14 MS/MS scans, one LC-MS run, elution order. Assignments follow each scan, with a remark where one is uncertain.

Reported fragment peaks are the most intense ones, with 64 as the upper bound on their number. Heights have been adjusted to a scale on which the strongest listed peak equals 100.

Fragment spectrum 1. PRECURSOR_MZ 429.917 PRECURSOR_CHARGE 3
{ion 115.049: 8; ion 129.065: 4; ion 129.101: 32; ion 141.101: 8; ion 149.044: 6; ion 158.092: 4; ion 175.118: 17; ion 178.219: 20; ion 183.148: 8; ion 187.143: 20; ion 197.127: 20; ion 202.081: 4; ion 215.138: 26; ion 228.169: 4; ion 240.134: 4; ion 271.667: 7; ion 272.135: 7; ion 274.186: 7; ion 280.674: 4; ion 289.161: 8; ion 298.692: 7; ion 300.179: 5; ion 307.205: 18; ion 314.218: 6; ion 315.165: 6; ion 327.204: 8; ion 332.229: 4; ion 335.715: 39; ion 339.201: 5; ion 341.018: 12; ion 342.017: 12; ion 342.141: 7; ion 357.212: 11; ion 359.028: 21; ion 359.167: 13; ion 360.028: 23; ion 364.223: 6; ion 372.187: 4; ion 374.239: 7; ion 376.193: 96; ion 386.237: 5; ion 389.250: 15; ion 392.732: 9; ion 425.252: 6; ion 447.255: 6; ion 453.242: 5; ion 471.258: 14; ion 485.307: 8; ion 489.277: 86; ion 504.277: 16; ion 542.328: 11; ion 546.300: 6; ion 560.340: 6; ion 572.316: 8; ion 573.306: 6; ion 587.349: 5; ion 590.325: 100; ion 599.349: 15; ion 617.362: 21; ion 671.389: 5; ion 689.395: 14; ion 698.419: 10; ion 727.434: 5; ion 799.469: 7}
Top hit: KVEK[+114.0429]VTISNR (0.98)
Formula: C54H98N18O18; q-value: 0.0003
Labelled peaks: 158.092 -> y1-NH3, 175.118 -> y1, 187.143 -> int. TI-CO, 197.127 -> int. TI-H2O, 202.081 -> int. SN, 215.138 -> int. TI, 228.169 -> b2, 272.135 -> y2-NH3, 289.161 -> y2, 300.179 -> b4²⁺, 315.165 -> int. ISN, 339.201 -> b3-H2O, 357.212 -> b3, 359.167 -> y3-NH3, 372.187 -> int. EK[+114.0429], 376.193 -> y3, 453.242 -> int. VEK[+114.0429]-H2O, 471.258 -> int. VEK[+114.0429], 489.277 -> y4, 572.316 -> y5-H2O, 590.325 -> y5, 599.349 -> b4, 689.395 -> y6, 698.419 -> b5, 799.469 -> b6

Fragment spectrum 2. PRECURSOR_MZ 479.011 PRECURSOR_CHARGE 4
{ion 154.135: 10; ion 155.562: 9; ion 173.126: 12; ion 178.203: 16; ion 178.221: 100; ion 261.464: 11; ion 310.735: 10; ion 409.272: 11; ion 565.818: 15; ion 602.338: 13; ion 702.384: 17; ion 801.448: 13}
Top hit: LHATTSTASK[+114.0429]VNTSKPR (0.55) or LHATTSTASKVNTSK[+114.0429]PR (0.05)
These differ only in where the modification sits.
Labelled peaks (first sequence): 565.818 -> y9²⁺, 702.384 -> y6, 801.448 -> y7

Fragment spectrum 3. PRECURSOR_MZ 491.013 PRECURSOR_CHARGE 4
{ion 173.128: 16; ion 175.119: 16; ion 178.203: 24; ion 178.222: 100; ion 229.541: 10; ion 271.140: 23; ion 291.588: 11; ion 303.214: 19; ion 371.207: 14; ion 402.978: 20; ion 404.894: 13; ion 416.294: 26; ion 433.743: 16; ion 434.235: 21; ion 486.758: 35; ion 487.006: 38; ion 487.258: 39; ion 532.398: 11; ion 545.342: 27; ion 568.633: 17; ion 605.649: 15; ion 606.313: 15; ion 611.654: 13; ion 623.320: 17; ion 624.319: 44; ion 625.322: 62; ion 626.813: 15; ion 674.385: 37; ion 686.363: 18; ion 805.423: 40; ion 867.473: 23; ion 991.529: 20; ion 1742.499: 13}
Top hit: K[+114.0429]EAYVHKSVMEELKR (0.70) or KEAYVHK[+114.0429]SVMEELKR (0.25)
These differ only in where the modification sits.
Labelled peaks (first sequence): 175.119 -> y1, 303.214 -> y2, 416.294 -> y3, 486.758 -> precursor-NH3⁴⁺, 487.006 -> precursor-NH3⁴⁺ 13C, 487.258 -> y8-H2O²⁺, 545.342 -> y4, 674.385 -> y5, 805.423 -> y6, 991.529 -> y8

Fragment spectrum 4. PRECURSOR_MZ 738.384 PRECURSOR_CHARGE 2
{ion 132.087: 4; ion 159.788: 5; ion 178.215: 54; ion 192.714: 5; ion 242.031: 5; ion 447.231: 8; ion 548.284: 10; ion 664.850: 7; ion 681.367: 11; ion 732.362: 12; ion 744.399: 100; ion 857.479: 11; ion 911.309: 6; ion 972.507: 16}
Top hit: FGGK[+114.0429]DIPVTSANR (0.99)
Formula: C63H102N20O21; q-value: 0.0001
Labelled peaks: 447.231 -> y4, 548.284 -> y5, 664.850 -> y12²⁺, 732.362 -> b6, 744.399 -> y7, 857.479 -> y8, 972.507 -> y9

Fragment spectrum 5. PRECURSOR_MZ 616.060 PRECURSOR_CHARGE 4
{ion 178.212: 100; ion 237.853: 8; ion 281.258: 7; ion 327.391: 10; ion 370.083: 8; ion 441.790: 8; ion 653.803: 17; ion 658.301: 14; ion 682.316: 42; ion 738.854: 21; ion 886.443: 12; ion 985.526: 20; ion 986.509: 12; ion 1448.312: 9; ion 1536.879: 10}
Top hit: LGTEKEVEVIGGADK[+114.0429]YHSVC[+57.0215]R (0.90)
Formula: C104H169N31O36S; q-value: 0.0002
Labelled peaks: 653.803 -> y10²⁺, 658.301 -> y5, 682.316 -> y11²⁺, 738.854 -> y12²⁺, 886.443 -> b8, 985.526 -> b9

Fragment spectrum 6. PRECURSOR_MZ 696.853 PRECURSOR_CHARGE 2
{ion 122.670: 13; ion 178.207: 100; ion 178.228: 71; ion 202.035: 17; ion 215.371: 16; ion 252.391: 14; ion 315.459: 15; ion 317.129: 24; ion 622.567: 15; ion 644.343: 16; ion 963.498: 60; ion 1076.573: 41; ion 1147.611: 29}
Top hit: MNALDLNMK[+114.0429]TK (0.60) or MNALDLNMKTK[+114.0429] (0.25)
These differ only in where the modification sits.
Labelled peaks (first sequence): 317.129 -> b3, 963.498 -> y7, 1076.573 -> y8, 1147.611 -> y9

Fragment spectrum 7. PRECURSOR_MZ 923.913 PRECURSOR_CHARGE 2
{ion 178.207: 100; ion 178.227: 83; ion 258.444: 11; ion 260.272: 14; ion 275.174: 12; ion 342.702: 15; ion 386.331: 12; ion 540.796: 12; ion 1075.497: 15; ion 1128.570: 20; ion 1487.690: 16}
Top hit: MDLDEDTAEK[+114.0429]FYQK (0.60)
Labelled peaks: 275.174 -> y2, 1128.570 -> y8, 1487.690 -> y11

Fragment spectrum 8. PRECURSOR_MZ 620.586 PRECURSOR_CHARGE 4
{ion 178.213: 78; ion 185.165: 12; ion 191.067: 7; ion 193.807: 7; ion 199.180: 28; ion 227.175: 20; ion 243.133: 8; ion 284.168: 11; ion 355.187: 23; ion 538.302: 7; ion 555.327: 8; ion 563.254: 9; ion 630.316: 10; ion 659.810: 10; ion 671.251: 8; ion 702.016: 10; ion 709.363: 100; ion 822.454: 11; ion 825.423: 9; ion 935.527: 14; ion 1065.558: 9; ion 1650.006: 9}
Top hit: IIAQK[+114.0429]IYGADDIELLPEAQHK (0.90)
Formula: C111H179N29O35; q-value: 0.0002
Labelled peaks: 199.180 -> a2, 227.175 -> b2, 243.133 -> int. IE, 284.168 -> y2, 355.187 -> y6²⁺, 555.327 -> int. IAQK[+114.0429], 563.254 -> int. PEAQH, 709.363 -> y6, 822.454 -> y7, 935.527 -> y8

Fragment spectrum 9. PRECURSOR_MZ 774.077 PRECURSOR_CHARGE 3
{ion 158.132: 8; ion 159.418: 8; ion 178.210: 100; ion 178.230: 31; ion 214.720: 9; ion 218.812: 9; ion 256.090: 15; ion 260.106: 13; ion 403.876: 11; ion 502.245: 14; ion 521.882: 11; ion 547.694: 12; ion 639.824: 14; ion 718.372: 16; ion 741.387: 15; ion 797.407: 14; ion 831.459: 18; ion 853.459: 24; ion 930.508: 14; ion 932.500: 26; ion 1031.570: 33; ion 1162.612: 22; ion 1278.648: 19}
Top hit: VC[+57.0215]K[+114.0429]ILGSGISSSSVLHGMVFK (0.90)
Formula: C101H170N28O30S2; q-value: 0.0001
Labelled peaks: 260.106 -> b2, 502.245 -> b3, 639.824 -> y12²⁺, 718.372 -> y6, 831.459 -> y7, 853.459 -> y17²⁺, 930.508 -> y8, 1278.648 -> y12

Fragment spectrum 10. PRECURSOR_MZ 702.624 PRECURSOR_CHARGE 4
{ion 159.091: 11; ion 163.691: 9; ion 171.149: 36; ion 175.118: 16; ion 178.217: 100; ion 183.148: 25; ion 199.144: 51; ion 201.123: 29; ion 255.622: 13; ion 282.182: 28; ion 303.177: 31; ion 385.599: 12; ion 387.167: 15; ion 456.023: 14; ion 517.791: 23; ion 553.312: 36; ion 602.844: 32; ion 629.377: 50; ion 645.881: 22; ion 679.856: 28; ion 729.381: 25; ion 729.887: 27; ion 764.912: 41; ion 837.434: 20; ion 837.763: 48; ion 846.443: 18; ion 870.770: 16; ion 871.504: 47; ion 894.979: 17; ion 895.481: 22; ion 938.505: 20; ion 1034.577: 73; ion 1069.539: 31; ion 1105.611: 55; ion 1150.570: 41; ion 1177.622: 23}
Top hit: VVVPIYC[+57.0215]TSFLAVEEDK[+114.0429]QQKIAR (0.45) or VVVPIYC[+57.0215]TSFLAVEEDKQQK[+114.0429]IAR (0.45)
These differ only in where the modification sits.
Labelled peaks (first sequence): 171.149 -> a2, 175.118 -> y1, 199.144 -> b2, 679.856 -> y10²⁺, 729.381 -> y11²⁺, 729.887 -> y11²⁺ 13C, 764.912 -> y12²⁺, 837.434 -> y20³⁺, 837.763 -> y20³⁺ 13C, 894.979 -> y14²⁺, 895.481 -> y14²⁺ 13C, 938.505 -> y15²⁺, 1150.570 -> y18²⁺

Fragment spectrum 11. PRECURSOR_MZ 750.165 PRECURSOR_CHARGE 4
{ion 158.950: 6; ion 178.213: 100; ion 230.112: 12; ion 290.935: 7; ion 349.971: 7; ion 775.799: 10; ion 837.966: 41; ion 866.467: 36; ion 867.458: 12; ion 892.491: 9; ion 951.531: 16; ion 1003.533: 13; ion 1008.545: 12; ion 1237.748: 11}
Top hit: TQIAPGSQTVLGIGPGPADLIDK[+114.0429]VTGHLK (0.45) or TQIAPGSQTVLGIGPGPADLIDKVTGHLK[+114.0429] (0.10)
These differ only in where the modification sits.
Labelled peaks (first sequence): 230.112 -> b2, 837.966 -> y15²⁺, 866.467 -> y16²⁺, 951.531 -> y18²⁺, 1237.748 -> y10

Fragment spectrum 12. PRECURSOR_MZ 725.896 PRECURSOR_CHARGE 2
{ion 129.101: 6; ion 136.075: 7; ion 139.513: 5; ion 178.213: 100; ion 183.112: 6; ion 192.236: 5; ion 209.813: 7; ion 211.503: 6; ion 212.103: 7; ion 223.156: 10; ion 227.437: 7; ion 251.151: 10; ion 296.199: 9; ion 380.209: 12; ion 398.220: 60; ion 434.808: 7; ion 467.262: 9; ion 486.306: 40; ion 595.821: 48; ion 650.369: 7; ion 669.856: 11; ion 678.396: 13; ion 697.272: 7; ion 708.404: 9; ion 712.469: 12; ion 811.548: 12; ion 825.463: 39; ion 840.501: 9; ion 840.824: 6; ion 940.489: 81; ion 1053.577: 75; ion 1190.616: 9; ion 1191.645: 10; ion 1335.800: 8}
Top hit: LFHIDFGYILGR (0.90)
Formula: C71H103N17O16; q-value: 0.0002
Labelled peaks: 136.075 -> imm(Y), 223.156 -> int. HI-CO, 251.151 -> int. HI, 380.209 -> b3-H2O, 398.220 -> b3, 595.821 -> y10²⁺, 678.396 -> y6, 825.463 -> y7, 940.489 -> y8, 1053.577 -> y9

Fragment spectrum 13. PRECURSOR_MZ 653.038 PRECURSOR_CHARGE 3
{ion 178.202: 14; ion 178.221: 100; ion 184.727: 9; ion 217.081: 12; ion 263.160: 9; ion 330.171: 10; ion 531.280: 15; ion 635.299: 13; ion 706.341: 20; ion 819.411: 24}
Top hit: TDLLQVLLK[+114.0429]LAGSDTQK (0.90)
Formula: C85H149N23O29; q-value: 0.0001
Labelled peaks: 217.081 -> b2, 330.171 -> b3, 531.280 -> y9²⁺, 635.299 -> y6, 706.341 -> y7, 819.411 -> y8

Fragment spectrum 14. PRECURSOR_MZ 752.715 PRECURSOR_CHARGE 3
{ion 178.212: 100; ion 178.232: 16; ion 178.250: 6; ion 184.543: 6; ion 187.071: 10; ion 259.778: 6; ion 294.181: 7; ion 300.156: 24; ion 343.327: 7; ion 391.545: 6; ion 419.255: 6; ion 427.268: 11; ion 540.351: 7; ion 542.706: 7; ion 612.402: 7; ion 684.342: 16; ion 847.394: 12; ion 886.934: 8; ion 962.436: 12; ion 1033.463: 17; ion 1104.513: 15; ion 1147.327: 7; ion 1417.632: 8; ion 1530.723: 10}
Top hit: DAIIAK[+114.0429]LANQAADYFGDAFK (0.99)
Formula: C102H154N26O32; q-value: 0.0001
Labelled peaks: 187.071 -> b2, 294.181 -> y2, 300.156 -> b3, 427.268 -> int. IAK[+114.0429], 540.351 -> int. IIAK[+114.0429], 684.342 -> y6, 847.394 -> y7, 886.934 -> y15²⁺, 962.436 -> y8, 1033.463 -> y9, 1104.513 -> y10, 1417.632 -> y13, 1530.723 -> y14

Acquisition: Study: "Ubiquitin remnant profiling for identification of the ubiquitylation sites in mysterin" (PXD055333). This sample is of Homo sapiens origin. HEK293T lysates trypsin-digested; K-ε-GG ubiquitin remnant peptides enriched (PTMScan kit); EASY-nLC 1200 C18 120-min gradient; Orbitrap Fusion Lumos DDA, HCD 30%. The sample: strain: HEK293T; material: cells; genotype: mysterin RING finger and RZ finger mutant (H4014N/H4509A) overexpression; extract: K-ε-GG ubiquitin remnant peptide enrichment. Enzymatic digestion was performed using trypsin. Fragment spectra were generated by HCD and measured on Orbitrap Fusion Lumos.